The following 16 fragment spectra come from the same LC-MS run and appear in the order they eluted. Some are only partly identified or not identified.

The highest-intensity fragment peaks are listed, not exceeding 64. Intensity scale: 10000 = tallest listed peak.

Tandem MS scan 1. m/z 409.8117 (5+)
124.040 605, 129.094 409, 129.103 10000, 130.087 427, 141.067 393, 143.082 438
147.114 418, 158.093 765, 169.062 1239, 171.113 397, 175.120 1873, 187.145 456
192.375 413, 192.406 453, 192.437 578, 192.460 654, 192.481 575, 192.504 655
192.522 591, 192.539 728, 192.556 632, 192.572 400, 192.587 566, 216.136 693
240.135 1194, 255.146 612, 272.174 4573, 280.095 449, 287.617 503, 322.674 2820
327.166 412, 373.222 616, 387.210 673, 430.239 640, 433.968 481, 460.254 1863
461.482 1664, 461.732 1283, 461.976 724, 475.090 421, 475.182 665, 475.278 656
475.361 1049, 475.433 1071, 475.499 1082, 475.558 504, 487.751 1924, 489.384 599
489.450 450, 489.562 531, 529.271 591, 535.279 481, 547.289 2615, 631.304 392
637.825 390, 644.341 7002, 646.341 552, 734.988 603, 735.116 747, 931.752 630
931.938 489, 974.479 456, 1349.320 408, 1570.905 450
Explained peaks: {"y1 +R": 175.120, "y2 +P": 272.174, "y3 +T": 373.222, "y4 +S": 460.254, "y5 +S": 547.289, "y6 +P": 644.341, "y6²⁺": 322.674, "y8²⁺ +SK": 430.239, "y9²⁺ +D": 487.751, "y11³⁺ +GK": 387.210, "y12²⁺ +N[Deamidated]": 637.825, "y2-NH3": 255.146, "b2-NH3": 169.062, "a2": 158.093, "internal KS": 216.136}
Interpretation: NAQKSNQN[Deamidated]GKDSKPSSTPR, probable
Modifications: deamidation on N8 | Elemental formula: C81H137N29O33 | Calculated monoisotopic mass: 2043.9934 Da | Protein: Nucleophosmin (NPM1, P06748) | Stretches of unproven order: N1-Q7, G9-K10, S12-K13

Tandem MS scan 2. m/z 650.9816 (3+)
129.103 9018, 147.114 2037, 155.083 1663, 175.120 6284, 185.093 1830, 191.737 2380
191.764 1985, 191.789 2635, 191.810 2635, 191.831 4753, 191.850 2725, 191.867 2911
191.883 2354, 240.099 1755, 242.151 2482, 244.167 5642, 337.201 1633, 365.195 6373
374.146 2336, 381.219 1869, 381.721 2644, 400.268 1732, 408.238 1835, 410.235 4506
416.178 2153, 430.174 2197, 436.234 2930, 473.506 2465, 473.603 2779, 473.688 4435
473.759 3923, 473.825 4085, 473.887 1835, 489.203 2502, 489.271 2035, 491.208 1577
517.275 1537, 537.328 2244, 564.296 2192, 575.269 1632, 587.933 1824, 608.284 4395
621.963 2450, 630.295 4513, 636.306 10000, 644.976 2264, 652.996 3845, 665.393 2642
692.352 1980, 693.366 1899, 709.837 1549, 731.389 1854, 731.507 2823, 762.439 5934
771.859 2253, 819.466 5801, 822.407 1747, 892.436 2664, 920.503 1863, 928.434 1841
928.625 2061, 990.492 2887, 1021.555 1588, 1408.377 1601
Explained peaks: {"y1 +K": 147.114, "y2 +P": 244.167, "y3 +R": 400.268, "y4 +H": 537.328, "y6 +GA": 665.393, "y7 +P": 762.439, "y7²⁺": 381.721, "y8 +G": 819.466, "y8²⁺": 410.235, "y9 +T": 920.503, "y10 +T": 1021.555, "y12²⁺ +E[Cation:Ca]A": 630.295, "y16³⁺": 575.269, "b4": 365.195, "b5 +A": 436.234, "b6 +Q": 564.296, "b7 +Q": 692.352, "b8²⁺ +E[Cation:Ca]": 430.174, "y1-H2O": 129.103, "a4": 337.201, "a5": 408.238, "precursor-H2O³⁺": 644.976}
Interpretation: AGVHAQQEATTGPGAHRPK with a calcium ion in place of two protons (+37.947 Da) (unlocalised), probable
Protein: Structure-specific endonuclease subunit SLX4 (SLX4, Q8IY92)

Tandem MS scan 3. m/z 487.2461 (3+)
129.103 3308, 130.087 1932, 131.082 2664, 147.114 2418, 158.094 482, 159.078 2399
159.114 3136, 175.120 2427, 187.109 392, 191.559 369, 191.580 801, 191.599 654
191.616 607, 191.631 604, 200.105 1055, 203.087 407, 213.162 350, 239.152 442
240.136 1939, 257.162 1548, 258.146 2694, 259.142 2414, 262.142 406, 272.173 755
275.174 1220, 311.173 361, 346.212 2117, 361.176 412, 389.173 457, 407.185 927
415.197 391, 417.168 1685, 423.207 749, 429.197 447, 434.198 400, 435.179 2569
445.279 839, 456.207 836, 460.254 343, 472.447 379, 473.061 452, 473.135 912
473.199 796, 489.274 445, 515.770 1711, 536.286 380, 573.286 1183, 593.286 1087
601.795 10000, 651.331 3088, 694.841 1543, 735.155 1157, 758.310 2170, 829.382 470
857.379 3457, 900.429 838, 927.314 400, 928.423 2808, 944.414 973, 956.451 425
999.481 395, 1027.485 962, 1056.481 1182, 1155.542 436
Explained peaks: {"y1 +K": 147.114, "y2 +Q": 275.174, "y3 +A": 346.212, "y4 +V": 445.279, "y9²⁺": 515.770, "y10²⁺ +N[Deamidated]": 573.286, "y11²⁺ +G": 601.795, "y12²⁺ +V": 651.331, "y13²⁺ +S": 694.841, "b2 +AS": 159.078, "b3 +V": 258.146, "b12²⁺": 593.286, "y1-H2O": 129.103, "y1-NH3": 130.087, "y2-H2O": 257.162, "b3-H2O": 240.136, "a2": 131.082, "internal SV-CO": 159.114, "internal SV": 187.109, "internal AQ": 200.105}
Interpretation: ASVGN[Deamidated]REGNEVAQK, probable; alternatively ASVGNREGN[Deamidated]EVAQK, unlikely
These differ only in where the modification sits.
Modifications: deamidation on N5 | Elemental formula: C58H98N20O24 | Calculated monoisotopic mass: 1458.7063 Da | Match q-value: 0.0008 | Protein: Structure-specific endonuclease subunit SLX4 (SLX4, Q8IY92) | Stretches of unproven order: R6-E10

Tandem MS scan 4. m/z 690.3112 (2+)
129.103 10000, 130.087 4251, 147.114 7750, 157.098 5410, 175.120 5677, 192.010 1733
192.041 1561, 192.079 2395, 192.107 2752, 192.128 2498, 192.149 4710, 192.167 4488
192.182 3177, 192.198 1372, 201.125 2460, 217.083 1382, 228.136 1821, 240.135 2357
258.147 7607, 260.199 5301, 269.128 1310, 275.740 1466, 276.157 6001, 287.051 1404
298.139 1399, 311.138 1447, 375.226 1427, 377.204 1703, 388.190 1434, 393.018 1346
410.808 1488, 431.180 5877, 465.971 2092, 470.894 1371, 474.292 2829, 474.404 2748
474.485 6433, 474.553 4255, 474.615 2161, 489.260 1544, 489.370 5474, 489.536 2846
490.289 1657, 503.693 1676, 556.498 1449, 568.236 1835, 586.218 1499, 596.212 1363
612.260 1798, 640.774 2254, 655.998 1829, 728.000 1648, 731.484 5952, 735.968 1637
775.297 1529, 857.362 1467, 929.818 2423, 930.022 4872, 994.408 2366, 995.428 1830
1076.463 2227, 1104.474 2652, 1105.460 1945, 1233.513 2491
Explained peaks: {"y1 +K": 147.114, "y2 +E": 276.157, "y7": 857.362, "y8 +H": 994.408, "y11²⁺ +ASA": 612.260, "y12²⁺ +G": 640.774, "b2 +VG": 157.098, "b3 +A": 228.136, "b8": 775.297, "b11 +SLE": 1104.474, "b12 +E": 1233.513, "y1-NH3": 130.087, "y2-H2O": 258.147, "y10-NH3²⁺": 568.236, "a2": 129.103, "a11": 1076.463}
Interpretation: VGASAHDDSLEEK with a sodium ion in place of a proton (+21.982 Da); the site is not settled, probable
Protein: Structure-specific endonuclease subunit SLX4 (SLX4, Q8IY92)

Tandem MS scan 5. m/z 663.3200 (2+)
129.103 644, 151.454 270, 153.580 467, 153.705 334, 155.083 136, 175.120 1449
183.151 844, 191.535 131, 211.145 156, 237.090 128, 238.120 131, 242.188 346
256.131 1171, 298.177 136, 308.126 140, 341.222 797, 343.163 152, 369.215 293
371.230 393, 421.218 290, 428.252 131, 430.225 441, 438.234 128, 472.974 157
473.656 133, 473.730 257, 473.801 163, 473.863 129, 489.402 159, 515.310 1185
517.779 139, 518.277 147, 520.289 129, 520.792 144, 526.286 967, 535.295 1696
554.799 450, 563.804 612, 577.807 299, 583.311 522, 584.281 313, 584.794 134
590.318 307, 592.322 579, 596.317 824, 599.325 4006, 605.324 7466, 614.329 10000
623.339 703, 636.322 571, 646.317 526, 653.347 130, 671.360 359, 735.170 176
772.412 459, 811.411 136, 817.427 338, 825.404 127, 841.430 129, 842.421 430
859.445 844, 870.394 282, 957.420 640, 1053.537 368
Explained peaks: {"y1 +R": 175.120, "y4 +PSR": 515.310, "y7 +TSS[Phospho]": 870.394, "y8 +S": 957.420, "y10²⁺ +PL": 584.281, "b3 +TGP": 256.131, "b4 +L": 369.215, "y6-H3PO4": 671.360, "y7-H3PO4": 772.412, "y8-H3PO4": 859.445, "y8-H3PO4²⁺": 430.225, "y10-H3PO4²⁺": 535.295, "y11-H3PO4²⁺": 563.804, "b3-H2O": 238.120, "b5-H2O": 438.234, "b11-H3PO4": 1053.537, "a4": 341.222, "precursor-H3PO4²⁺": 614.329, "internal GP": 155.083, "internal PL-CO": 183.151, "internal PL": 211.145, "internal PLS": 298.177}
Interpretation: TGPLSTSS[Phospho]PSRR, likely; alternatively TGPLSTS[Phospho]SPSRR, unlikely
These differ only in where the modification sits.
Protein: Structure-specific endonuclease subunit SLX4 (SLX4, Q8IY92)

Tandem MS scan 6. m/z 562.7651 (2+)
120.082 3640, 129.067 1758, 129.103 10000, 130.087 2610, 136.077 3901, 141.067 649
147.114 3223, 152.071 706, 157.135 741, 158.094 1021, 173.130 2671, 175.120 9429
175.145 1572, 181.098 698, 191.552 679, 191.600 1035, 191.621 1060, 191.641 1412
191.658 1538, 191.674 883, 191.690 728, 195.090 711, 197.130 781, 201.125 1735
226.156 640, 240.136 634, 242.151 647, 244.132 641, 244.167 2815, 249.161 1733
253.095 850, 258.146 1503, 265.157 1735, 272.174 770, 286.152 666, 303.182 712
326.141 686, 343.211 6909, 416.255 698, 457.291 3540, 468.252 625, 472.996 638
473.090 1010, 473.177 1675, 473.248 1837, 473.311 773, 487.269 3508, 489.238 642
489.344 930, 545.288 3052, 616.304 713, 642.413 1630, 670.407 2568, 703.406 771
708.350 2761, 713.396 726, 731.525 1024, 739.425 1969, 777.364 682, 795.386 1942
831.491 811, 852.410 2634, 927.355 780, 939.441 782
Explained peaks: {"y1 +R": 175.120, "y3 +PA": 343.211, "y4 +W[Oxidation]": 545.288, "y5 +Y": 708.350, "y6 +S": 795.386, "y7 +G": 852.410, "y8 +S": 939.441, "b2 +AG": 129.067, "a3": 158.094, "immonium Y": 136.077}
Interpretation: AGGSGSYW[Oxidation]PAR, likely

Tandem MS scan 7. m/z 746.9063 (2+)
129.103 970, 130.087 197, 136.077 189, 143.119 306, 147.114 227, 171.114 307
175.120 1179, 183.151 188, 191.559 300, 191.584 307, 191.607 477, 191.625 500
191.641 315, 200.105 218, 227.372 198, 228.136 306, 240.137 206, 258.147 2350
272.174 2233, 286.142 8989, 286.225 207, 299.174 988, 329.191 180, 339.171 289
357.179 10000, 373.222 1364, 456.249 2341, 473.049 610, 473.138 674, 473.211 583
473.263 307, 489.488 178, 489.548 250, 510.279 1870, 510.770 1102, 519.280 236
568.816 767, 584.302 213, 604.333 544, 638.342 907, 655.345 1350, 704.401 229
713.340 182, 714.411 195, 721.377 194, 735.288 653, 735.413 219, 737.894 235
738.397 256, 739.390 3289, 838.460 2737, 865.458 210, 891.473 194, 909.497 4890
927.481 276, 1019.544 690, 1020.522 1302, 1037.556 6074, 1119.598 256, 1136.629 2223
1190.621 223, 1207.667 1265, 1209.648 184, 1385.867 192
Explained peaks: {"y1 +R": 175.120, "y2 +P": 272.174, "y3 +T": 373.222, "y4 +H": 510.279, "y5 +Q": 638.342, "y6 +T": 739.390, "y7 +V": 838.460, "y8 +A": 909.497, "y9 +Q": 1037.556, "y9²⁺": 519.280, "y10 +V": 1136.629, "y10²⁺": 568.816, "y11 +A": 1207.667, "y11²⁺": 604.333, "b3 +[Formyl]-SGL": 286.142, "b4 +A": 357.179, "b5 +V": 456.249, "b6 +Q": 584.302, "b7 +A": 655.345, "y6-H2O": 721.377, "y9-H2O": 1019.544, "y9-NH3": 1020.522, "y9-NH3²⁺": 510.770, "y10-NH3": 1119.598, "b4-H2O": 339.171, "a3": 258.147, "precursor-H2O²⁺": 737.894, "internal GL-CO": 143.119, "internal GL": 171.114, "internal QA": 200.105, "internal VQ": 228.136, "internal AVQ": 299.174, "precursor-H2O²⁺ M+1": 738.397}
Interpretation: [Formyl]-SGLAVQAVTQHTPR, probable
Modifications: formylation on the N-terminus | Elemental formula: C63H105N21O21 | Calculated monoisotopic mass: 1491.7794 Da | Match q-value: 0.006 | Protein: Structure-specific endonuclease subunit SLX4 (SLX4, Q8IY92) | Stretches of unproven order: S1-L3

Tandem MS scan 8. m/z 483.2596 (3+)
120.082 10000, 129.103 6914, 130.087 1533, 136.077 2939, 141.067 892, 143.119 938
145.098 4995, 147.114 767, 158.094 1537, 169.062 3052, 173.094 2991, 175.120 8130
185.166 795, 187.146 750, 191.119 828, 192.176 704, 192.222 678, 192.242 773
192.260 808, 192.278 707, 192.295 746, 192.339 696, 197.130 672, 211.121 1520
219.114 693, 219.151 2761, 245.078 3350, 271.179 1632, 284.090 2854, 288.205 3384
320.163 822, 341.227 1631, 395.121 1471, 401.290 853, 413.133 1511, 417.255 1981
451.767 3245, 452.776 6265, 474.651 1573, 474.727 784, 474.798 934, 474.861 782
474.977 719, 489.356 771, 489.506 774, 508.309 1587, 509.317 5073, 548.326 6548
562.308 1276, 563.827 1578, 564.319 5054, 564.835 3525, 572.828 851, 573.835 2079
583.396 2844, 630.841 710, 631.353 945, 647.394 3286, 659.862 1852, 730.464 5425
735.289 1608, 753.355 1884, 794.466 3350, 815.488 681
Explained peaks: {"y1 +R": 175.120, "y2 +L": 288.205, "y4 +P[Oxidation]Y": 564.319, "y6²⁺ +RL": 417.255, "y7²⁺ +A": 452.776, "y8²⁺ +L": 509.317, "y9²⁺ +E": 573.835, "y10²⁺ +D": 631.353, "y11²⁺ +G": 659.862, "y1-NH3": 158.094, "y2-NH3": 271.179, "y9-H2O²⁺": 564.835, "b2-H2O": 169.062, "b3-H2O": 284.090, "b4-H2O": 413.133, "b7-H2O": 753.355, "immonium Y": 136.077}
Interpretation: EGDELARLP[Oxidation]YLR, likely

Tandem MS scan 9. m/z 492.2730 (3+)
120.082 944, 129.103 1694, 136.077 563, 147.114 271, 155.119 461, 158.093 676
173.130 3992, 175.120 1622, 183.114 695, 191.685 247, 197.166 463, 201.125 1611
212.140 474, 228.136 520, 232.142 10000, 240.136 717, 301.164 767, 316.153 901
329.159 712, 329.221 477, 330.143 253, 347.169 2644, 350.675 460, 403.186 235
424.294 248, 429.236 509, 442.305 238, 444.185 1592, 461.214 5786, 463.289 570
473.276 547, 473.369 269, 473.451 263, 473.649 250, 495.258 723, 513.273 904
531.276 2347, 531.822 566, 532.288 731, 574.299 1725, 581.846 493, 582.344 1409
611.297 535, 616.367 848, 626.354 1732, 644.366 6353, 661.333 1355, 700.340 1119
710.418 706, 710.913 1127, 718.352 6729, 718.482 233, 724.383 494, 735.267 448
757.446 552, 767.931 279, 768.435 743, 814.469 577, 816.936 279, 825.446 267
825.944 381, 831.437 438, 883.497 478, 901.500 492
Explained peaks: {"y1 +R": 175.120, "y2 +G": 232.142, "y3 +N[Deamidated]": 347.169, "y4 +N": 461.214, "y5 +L": 574.299, "y6 +S": 661.333, "y7 +G": 718.352, "y8 +I": 831.437, "b3 +KSI": 329.221, "b5 +SD": 531.276, "b6 +L": 644.366, "b7 +I": 757.446, "b8 +G": 814.469, "b9 +S": 901.500, "y1-NH3": 158.093, "y3-H2O": 329.159, "y3-NH3": 330.143, "y4-NH3": 444.185, "y7-H2O": 700.340, "y7-H2O²⁺": 350.675, "b5-H2O": 513.273, "b6-H2O": 626.354, "b9-H2O": 883.497, "a6": 616.367, "internal SI-CO": 173.130, "internal SI-H2O": 183.114, "internal SI": 201.125, "internal LN": 228.136, "internal ISD": 316.153, "internal SISD": 403.186, "internal ISDL": 429.236}
Interpretation: KSISDLIGSLNN[Deamidated]GR, confident
Modifications: deamidation on N12 | Elemental formula: C61H107N19O23 | Calculated monoisotopic mass: 1473.7787 Da | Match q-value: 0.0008 | Protein: DNA repair endonuclease XPF (ERCC4, Q92889) | Stretches of unproven order: K1-I3, S4-D5

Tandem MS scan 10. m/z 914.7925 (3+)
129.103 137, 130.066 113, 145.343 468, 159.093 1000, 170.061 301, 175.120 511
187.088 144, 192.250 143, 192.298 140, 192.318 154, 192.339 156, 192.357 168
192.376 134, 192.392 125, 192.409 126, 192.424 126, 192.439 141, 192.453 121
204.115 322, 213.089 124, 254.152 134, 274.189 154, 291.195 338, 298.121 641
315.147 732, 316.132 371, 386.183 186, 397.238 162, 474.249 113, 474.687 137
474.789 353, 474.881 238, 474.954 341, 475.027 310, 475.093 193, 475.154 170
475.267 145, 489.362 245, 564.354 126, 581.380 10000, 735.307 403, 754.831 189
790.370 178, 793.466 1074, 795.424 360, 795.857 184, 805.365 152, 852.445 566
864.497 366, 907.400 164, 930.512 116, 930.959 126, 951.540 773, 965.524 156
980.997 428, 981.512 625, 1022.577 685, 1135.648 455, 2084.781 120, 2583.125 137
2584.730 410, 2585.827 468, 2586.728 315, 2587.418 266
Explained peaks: {"y1 +R": 175.120, "y5": 581.380, "y5²⁺": 291.195, "y7 +PD": 793.466, "y7²⁺": 397.238, "y8 +A": 864.497, "y9 +S": 951.540, "y10 +A": 1022.577, "y11 +L": 1135.648, "b2 +WQ": 315.147, "b3 +A": 386.183, "b8": 907.400, "b15²⁺": 754.831, "y5-NH3": 564.354, "b2-NH3": 298.121, "b16-NH3²⁺": 795.857, "internal PD": 213.089, "immonium W": 159.093}
Interpretation: WQASEPAHSVN[Deamidated]GEGGVLASAPDPPVLR, probable
Modifications: deamidation on N11 | Elemental formula: C120H184N34O40 | Calculated monoisotopic mass: 2741.3409 Da | Protein: Structure-specific endonuclease subunit SLX4 (SLX4, Q8IY92) | Stretches of unproven order: W1-Q2, S4-H8, S9-G15, P21-D22, P23-L26

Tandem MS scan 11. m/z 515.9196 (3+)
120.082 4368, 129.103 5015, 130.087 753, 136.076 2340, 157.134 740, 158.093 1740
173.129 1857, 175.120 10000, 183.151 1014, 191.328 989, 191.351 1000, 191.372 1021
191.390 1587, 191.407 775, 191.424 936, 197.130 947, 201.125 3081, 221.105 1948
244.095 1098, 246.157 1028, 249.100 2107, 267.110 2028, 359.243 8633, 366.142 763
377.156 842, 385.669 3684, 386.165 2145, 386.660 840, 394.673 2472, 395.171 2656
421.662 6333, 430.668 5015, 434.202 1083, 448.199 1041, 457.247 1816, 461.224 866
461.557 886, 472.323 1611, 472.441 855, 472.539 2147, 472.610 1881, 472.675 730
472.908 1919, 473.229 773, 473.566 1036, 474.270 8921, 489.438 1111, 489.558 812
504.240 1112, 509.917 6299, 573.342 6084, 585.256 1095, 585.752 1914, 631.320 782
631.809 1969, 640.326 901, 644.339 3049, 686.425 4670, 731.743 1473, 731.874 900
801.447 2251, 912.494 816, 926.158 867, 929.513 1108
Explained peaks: none
Interpretation: none found

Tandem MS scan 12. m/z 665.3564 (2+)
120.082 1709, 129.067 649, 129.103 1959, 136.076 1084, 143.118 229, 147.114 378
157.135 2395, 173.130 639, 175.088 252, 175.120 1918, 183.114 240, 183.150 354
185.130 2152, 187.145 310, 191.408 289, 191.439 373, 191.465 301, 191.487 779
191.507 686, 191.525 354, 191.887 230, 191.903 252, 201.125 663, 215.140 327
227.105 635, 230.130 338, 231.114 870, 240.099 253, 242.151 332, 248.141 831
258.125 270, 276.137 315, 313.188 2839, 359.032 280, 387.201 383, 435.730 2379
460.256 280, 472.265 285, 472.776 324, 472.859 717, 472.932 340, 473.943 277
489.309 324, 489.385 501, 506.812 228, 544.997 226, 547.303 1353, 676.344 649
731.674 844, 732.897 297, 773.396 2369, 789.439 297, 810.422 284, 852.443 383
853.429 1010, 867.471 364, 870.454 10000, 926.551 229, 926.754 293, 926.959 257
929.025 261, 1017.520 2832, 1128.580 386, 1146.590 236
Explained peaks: {"y1 +R": 175.120, "y4 +GW[Oxidation]L": 547.303, "y5 +E": 676.344, "y6 +P": 773.396, "y6²⁺": 387.201, "y7 +P": 870.454, "y7²⁺": 435.730, "y8 +F": 1017.520, "b2 +AL": 185.130, "b3 +Q": 313.188, "b4 +F": 460.256, "y3-H2O": 472.265, "y7-H2O": 852.443, "y7-NH3": 853.429, "a2": 157.135, "internal PE": 227.105, "internal LQ": 242.151, "internal QF-CO": 248.141, "internal QF": 276.137, "immonium F": 120.082}
Interpretation: ALQFPPEGW[Oxidation]LR, likely

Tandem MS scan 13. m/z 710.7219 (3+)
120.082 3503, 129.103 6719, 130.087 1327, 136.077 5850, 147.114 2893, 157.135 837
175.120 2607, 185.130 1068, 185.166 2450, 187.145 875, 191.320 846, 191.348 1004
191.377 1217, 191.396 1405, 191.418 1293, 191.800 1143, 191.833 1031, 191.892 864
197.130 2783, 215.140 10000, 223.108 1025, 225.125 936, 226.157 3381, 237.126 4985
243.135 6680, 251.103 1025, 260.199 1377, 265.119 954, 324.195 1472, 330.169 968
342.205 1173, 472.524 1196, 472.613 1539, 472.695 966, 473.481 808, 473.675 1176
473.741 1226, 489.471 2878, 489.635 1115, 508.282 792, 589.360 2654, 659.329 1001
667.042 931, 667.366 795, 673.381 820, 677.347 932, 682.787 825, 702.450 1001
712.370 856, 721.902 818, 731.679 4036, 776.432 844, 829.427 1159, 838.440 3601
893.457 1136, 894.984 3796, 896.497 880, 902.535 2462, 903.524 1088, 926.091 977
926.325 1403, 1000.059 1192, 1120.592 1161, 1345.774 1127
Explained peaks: {"y1 +K": 147.114, "y2 +L": 260.199, "y5 +TEV": 589.360, "y6 +L": 702.450, "y8 +EA": 902.535, "y9 +W[Dioxidation]": 1120.592, "y11²⁺ +PK": 673.381, "y14²⁺ +ESN": 838.440, "y15²⁺ +L": 894.984, "b2 +EL": 243.135, "b3 +V": 342.205, "y1-H2O": 129.103, "y1-NH3": 130.087, "y14-H2O²⁺": 829.427, "b2-H2O": 225.125, "b3-H2O": 324.195, "a2": 215.140, "internal LES": 330.169}
Interpretation: ELVLESNPKW[Dioxidation]EALTEVLK, probable
Modifications: dioxidation on W10 | Elemental formula: C96H156N22O32 | Calculated monoisotopic mass: 2129.1256 Da | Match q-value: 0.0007 | Protein: DNA repair endonuclease XPF (ERCC4, Q92889) | Stretches of unproven order: E1-L2, E5-N7, P8-K9, E11-A12, T14-V16

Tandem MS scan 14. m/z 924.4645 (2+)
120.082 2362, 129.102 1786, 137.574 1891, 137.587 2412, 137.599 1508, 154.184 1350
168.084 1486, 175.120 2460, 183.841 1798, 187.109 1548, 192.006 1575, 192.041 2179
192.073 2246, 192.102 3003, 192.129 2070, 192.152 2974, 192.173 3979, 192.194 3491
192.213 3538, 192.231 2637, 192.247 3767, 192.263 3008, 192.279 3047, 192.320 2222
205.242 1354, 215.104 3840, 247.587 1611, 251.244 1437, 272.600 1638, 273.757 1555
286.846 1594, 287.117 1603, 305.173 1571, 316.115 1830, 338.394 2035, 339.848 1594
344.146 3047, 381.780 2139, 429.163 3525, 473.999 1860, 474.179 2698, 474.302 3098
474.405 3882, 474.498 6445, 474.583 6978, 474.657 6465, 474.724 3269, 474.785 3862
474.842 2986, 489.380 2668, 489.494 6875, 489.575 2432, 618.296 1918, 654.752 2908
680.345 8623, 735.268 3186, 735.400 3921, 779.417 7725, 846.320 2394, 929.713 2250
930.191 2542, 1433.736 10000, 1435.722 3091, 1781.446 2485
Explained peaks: {"y1 +R": 175.120, "y6": 680.345, "y7 +V": 779.417, "y13": 1433.736, "b2 +VD": 215.104, "b3 +E": 344.146, "a2": 187.109}
Interpretation: VDEAPSEDLLVAM[Dioxidation]ALSR, possible

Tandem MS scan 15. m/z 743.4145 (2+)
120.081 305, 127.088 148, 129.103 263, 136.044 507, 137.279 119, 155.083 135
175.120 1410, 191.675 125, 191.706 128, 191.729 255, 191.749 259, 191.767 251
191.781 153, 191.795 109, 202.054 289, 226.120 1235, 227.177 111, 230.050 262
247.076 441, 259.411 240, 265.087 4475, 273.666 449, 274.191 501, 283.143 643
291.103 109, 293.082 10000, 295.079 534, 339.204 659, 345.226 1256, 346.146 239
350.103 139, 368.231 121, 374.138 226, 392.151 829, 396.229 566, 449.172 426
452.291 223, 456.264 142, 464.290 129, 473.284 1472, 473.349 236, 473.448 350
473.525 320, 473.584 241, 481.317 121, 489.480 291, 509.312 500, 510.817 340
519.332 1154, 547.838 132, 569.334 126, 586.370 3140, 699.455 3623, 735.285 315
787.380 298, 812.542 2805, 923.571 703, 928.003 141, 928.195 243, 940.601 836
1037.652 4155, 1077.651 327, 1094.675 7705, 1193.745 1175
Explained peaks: {"y1 +R": 175.120, "y2 +V": 274.191, "y3 +A": 345.226, "y4 +Q": 473.284, "y5 +L": 586.370, "y6 +L": 699.455, "y7 +L": 812.542, "y8 +Q": 940.601, "y9 +P": 1037.652, "y9²⁺": 519.332, "y10 +G": 1094.675, "y10²⁺": 547.838, "y11 +V": 1193.745, "b2 +M[Dioxidation]E": 293.082, "b3 +V": 392.151, "b4 +G": 449.172, "y4-NH3": 456.264, "y8-NH3": 923.571, "y9-NH3²⁺": 510.817, "y10-NH3": 1077.651, "b3-H2O": 374.138, "a1": 136.044, "a2": 265.087, "internal GP-CO": 127.088, "internal GP": 155.083, "internal PQ": 226.120, "internal LL": 227.177, "internal GPQ": 283.143, "internal PQL": 339.204, "internal GPQL": 396.229, "internal PQLL": 452.291}
Interpretation: M[Dioxidation]EVGPQLLLQAVR, probable
Modifications: dioxidation on M1 | Elemental formula: C64H112N18O20S | Calculated monoisotopic mass: 1484.8021 Da | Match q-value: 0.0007 | Protein: Structure-specific endonuclease subunit SLX4 (SLX4, Q8IY92) | Stretches of unproven order: M1-E2

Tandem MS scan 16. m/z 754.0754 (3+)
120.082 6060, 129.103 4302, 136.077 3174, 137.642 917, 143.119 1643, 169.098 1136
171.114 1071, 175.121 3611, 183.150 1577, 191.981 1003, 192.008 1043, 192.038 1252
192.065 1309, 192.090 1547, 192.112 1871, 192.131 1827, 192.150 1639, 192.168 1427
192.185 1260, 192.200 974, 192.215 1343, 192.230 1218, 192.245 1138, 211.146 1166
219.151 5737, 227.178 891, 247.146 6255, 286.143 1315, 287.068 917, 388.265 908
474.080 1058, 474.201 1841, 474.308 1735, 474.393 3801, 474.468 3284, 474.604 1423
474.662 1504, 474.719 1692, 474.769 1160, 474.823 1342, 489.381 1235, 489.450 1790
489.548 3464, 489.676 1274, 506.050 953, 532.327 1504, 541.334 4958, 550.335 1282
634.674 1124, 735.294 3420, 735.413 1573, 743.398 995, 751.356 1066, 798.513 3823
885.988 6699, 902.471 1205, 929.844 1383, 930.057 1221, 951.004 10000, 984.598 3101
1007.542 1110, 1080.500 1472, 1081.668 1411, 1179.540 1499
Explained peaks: {"y1 +R": 175.121, "y4 +PLF": 532.327, "y9": 984.598, "y10 +P": 1081.668, "y10²⁺": 541.334, "y16²⁺": 902.471, "y17²⁺ +P": 951.004, "y18²⁺ +I": 1007.542, "b2 +FV": 247.146, "b9": 1080.500, "a2": 219.151, "internal PPGVAK": 550.335, "immonium F": 120.082}
Interpretation: FVIPLDEDEVPPGVAKPLFR with a sodium ion in place of a proton (+21.982 Da) (unlocalised), possible

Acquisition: The sample analysed here came from Homo sapiens. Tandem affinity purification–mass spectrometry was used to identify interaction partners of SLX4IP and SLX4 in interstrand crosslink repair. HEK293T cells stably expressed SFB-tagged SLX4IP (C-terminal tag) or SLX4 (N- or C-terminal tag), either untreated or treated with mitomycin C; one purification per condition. Sample conditions: strain: HEK293T; material: cells; treatment: untreated; extract: tandem affinity purification (streptavidin and S-protein beads). Digestion enzyme: trypsin. Spectra were acquired by HCD fragmentation; the instrument was Q Exactive.